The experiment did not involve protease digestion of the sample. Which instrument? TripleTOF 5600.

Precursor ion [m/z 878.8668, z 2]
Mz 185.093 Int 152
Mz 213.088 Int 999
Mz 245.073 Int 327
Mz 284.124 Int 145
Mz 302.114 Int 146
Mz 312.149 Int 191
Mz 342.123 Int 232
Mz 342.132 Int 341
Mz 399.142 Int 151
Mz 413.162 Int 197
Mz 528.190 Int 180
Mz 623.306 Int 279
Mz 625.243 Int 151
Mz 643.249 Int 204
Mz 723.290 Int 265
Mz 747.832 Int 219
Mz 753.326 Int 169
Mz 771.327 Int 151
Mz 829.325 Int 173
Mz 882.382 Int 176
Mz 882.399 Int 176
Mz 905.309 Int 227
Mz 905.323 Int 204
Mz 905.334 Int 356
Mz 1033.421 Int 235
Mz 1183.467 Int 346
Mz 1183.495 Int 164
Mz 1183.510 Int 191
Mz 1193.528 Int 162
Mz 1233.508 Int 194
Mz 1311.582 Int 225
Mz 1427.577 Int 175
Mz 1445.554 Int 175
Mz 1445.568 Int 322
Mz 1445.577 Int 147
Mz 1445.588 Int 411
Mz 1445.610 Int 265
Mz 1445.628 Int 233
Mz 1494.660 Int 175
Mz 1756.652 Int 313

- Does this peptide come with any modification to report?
  No.

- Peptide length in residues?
  The peptide has 15 residues.

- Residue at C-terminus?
  Aspartate (D)

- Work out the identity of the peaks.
  342.132 [internal-PED] | 245.073 [y2-H2O] | 1445.568 [y12] | 723.290 [y12++] | 1033.421 [y8] | 905.309 [y7] | 747.832 [b13++] | 413.162 [internal-PDAE] | 1233.508 [y10] | 312.149 [b3] | 1427.577 [y12-H2O] | 1494.660 [b13] | 829.325 [y14++] | 1193.528 [b11] | 625.243 [internal-PDPDAE] | 284.124 [internal-PDA]

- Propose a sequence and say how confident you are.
  VPDPDAEKPEDWDED (confidence 99%)

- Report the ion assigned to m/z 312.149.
  m/z 312.149 is labelled b3, which refers to the first 3 residues (VPD), charge 1+.